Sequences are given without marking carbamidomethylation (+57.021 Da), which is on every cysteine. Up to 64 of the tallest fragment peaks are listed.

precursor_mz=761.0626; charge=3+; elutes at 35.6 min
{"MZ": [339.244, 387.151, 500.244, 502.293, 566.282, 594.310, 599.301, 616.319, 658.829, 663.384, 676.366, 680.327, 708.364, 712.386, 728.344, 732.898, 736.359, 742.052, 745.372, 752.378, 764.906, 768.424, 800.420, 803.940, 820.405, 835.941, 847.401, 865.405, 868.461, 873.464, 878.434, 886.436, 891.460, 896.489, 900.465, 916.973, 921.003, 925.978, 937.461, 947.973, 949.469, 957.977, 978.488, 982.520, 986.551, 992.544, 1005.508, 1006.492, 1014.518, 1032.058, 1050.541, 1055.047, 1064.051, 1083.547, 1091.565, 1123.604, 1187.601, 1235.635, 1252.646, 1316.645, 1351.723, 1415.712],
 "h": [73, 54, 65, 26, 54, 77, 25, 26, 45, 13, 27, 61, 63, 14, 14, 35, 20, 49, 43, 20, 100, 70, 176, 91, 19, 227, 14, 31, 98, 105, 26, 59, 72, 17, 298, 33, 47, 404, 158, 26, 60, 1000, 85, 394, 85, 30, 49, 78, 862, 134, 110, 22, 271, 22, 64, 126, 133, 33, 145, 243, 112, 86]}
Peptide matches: {"GPVIDEAALVEHLKENPM[+15.9949]FR": 0.99}
Elemental formula: C101H161N27O31S
Theoretical neutral mass: 2280.1573 Da
Precursor mass error: +3.8 ppm
Neutral mass: 2280.166 Da
Residues whose order the peaks leave open: K14-E15, P17-R20
Annotated peaks: [(387.151, "int. DEAA"), (566.282, "y4"), (594.310, "y9++"), (616.319, "b12++"), (658.829, "y10++"), (676.366, "y11-CH4SO++"), (680.327, "y5"), (708.364, "y11++"), (742.052, "y19+++"), (764.906, "y12++"), (768.424, "y13-CH4SO++"), (800.420, "y13++"), (803.940, "y14-CH4SO++"), (835.941, "y14++"), (868.461, "y15-CH4SO++"), (873.464, "y7-CH4SO"), (891.460, "y15-H2O++"), (900.465, "y15++"), (925.978, "y16-CH4SO++"), (937.461, "y7"), (949.469, "y16-NH3++"), (957.977, "y16++"), (982.520, "y17-CH4SO++"), (986.551, "y8-CH4SO"), (1005.508, "y17-H2O++"), (1014.518, "y17++"), (1032.058, "y18-CH4SO++"), (1050.541, "y8"), (1055.047, "y18-H2O++"), (1064.051, "y18++"), (1123.604, "y9-CH4SO"), (1187.601, "y9"), (1252.646, "y10-CH4SO"), (1316.645, "y10"), (1351.723, "y11-CH4SO"), (1415.712, "y11")]

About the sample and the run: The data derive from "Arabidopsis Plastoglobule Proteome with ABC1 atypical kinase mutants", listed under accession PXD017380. The origin of the sample is Arabidopsis thaliana. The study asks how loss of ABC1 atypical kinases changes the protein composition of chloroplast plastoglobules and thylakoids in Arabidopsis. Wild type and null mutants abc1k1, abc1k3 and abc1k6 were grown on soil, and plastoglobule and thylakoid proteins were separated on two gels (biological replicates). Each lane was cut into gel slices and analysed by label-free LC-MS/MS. The sample: strain: Col-0; time: 2.5 weeks growth; medium: soil, 16 hour photoperiod. Digestion: trypsin. Spectra were acquired on Q Exactive.